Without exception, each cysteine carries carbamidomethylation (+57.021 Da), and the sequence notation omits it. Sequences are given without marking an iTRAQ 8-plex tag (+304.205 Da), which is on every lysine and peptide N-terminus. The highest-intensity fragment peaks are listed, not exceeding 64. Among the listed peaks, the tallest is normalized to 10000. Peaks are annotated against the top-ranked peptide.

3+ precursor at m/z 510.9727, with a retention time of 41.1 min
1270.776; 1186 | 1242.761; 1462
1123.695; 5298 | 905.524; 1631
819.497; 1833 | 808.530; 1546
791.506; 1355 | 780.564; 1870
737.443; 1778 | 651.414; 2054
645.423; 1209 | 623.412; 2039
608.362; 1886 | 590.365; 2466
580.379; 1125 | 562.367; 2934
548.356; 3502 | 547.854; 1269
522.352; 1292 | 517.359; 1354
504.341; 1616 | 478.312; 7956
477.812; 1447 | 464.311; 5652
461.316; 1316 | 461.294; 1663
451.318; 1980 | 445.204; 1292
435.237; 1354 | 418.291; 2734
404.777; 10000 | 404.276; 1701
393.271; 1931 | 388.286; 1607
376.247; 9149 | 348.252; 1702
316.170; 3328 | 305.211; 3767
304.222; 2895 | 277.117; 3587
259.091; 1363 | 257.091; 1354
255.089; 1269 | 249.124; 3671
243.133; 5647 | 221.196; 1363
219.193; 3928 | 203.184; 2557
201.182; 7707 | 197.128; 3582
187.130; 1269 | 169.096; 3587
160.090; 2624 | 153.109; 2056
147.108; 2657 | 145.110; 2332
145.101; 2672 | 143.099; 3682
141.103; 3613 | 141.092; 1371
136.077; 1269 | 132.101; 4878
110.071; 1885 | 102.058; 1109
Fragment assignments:
  132.101 y1
  376.247 b1
  404.777 b2^2+
  478.312 b3^2+
  1123.695 b5
  562.367 b5^2+
  1270.776 b6
  243.133 y2-H2O
  348.252 a1
  780.564 a2
  445.204 int PAFE
  305.211 whole tag
Top hit: AKFPAFEL (99%)
Mods: only the fixed ones
Elemental formula: C60[13C]14H115N15[15N]2O17
Calculated mass: 1529.9067 Da
Share of listed intensity explained: 32%
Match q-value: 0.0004
Source protein: Glutathione S-transferase LANCL1 (Lancl1, O89112)
Position in protein: 392-399
Species: Mus musculus
Neutral mass: 1529.896 Da
Stretches of unproven order: P4-A5

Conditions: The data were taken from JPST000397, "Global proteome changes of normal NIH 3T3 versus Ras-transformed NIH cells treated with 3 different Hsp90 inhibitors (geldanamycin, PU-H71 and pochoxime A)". Sampled organism(s): Mus musculus. An isogenic pair of normal and Ras-transformed NIH-3T3 mouse fibroblasts was used to test how three chemically different Hsp90 inhibitors (geldanamycin, PU-H71, pochoxime A) change the proteome, and whether transformed cells are more sensitive. Cells were treated at IC25 doses or with DMSO for 24 h, and the eight conditions were multiplexed with iTRAQ 8-plex in three biological experiments, each fractionated before LC-MS/MS. Sample conditions: material: cultured fibroblast cells; time: 24 h treatment; medium: DMEM with 10% fetal bovine serum; mixed in run: normal NIH-3T3 and Ras-transformed NIH-3T3 cells treated with vehicle (DMSO), geldanamycin, PU-H71 or pochoxime A. The digestion used trypsin. Spectra from TripleTOF 5600.